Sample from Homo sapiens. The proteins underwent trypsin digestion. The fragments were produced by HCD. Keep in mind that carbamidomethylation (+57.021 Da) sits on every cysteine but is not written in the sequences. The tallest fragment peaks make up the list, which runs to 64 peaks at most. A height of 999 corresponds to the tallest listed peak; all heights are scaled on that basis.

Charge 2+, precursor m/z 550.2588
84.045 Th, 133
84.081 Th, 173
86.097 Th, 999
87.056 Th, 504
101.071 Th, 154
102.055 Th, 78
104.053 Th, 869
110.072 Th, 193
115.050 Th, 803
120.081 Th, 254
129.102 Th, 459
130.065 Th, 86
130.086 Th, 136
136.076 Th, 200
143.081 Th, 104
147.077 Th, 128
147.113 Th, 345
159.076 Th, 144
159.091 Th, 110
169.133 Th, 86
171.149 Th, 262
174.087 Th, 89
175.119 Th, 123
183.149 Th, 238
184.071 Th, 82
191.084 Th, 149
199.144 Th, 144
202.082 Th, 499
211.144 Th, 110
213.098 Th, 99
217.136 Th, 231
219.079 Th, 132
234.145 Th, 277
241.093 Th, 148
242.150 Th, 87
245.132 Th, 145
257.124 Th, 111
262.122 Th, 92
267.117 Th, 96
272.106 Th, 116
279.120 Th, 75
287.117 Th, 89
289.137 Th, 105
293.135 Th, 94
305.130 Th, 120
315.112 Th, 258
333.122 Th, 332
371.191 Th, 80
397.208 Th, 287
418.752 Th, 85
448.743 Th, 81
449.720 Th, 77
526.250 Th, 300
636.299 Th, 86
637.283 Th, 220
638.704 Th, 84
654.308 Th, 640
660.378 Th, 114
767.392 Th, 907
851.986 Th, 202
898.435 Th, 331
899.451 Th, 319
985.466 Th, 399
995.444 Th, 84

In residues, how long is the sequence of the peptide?
Number of residues: 9.

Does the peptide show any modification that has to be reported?
Yes. Reportable: carbamylation on the N-terminus.

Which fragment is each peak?
E-H2O immonium	84.045
K-NH3 immonium	84.081
L/I immonium	86.097
a1	87.056
Q immonium	101.071
E immonium	102.055
M immonium	104.053
b1	115.050
y1-H2O	129.102
y1-NH3	130.086
Y immonium	136.076
y1	147.113
a2	174.087
b2-H2O	184.071
SM-CO internal	191.084
b2	202.082
ML-CO internal	217.136
SM internal	219.079
y2	234.145
LQ internal	242.150
ML internal	245.132
a3	305.130
b3-H2O	315.112
b3	333.122
LQE internal	371.191
y3	397.208
y7^2+	449.720
y4	526.250
y5-H2O	636.299
y5-NH3	637.283
y5	654.308
y6	767.392
y7	898.435
y8	985.466

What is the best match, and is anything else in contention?
1) [Carbamyl]-ASMLQEYSK [0.99]

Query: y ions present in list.
y1, y2, y3, y4, y5, y6, y7 and y8.

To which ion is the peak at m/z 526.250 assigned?
It is y4 at m/z 526.250: the last 4 residues (EYSK), charge 1+.